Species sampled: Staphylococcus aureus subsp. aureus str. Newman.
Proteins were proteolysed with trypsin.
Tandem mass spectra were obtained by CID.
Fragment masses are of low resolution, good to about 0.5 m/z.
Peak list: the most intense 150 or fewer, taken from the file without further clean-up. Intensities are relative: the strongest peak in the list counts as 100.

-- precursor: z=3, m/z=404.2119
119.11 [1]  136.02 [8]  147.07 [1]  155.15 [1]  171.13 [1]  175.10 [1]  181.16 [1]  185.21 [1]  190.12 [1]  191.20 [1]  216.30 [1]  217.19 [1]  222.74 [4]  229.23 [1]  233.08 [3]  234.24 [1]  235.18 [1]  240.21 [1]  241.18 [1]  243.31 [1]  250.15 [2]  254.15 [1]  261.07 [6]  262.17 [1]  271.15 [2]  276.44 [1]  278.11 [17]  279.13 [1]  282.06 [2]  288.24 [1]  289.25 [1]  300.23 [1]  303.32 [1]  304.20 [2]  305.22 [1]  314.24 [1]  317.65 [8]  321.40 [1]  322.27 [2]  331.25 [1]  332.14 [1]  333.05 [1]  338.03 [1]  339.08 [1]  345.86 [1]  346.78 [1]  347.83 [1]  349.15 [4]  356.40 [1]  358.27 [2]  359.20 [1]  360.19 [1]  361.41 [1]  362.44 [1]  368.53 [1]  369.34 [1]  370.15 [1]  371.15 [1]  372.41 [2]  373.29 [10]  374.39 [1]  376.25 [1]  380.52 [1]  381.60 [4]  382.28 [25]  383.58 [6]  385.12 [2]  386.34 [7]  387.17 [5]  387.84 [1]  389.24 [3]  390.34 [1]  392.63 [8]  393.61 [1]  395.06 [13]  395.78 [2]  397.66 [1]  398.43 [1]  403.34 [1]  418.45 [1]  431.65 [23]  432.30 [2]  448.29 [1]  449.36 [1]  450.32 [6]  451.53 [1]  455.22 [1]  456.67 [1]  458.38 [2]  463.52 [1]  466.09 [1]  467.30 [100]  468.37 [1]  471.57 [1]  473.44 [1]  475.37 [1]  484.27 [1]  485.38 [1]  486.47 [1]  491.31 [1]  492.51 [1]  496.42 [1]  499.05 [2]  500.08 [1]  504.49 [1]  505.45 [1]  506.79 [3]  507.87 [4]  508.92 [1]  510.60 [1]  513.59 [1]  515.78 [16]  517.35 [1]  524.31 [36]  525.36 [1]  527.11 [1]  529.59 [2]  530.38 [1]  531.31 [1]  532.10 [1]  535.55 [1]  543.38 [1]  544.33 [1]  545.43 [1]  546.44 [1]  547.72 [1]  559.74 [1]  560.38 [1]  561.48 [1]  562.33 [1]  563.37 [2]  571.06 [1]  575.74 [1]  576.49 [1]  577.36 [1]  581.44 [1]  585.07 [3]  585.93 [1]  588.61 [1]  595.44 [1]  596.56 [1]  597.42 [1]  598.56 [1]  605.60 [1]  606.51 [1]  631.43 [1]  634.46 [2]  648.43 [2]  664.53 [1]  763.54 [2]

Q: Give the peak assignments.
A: {"261.07": "b2-NH3", "278.11": "b2", "317.65": "y5²⁺", "322.27": "y2", "349.15": "b3", "373.29": "y6-H2O²⁺", "382.28": "y6²⁺", "431.65": "y7²⁺", "450.32": "y3", "467.30": "y8²⁺", "515.78": "y9-NH3²⁺ or y9-H2O²⁺", "524.31": "y9²⁺", "563.37": "y4", "648.43": "b6"}

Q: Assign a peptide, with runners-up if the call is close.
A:
1) YNAVEAIQHR(+10) (prob. 0.99)

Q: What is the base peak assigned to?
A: At m/z 467.30 the ion is y8²⁺, which denotes the last 8 residues (AVEAIQHR), charge 2+.

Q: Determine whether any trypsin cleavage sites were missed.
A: No site was missed.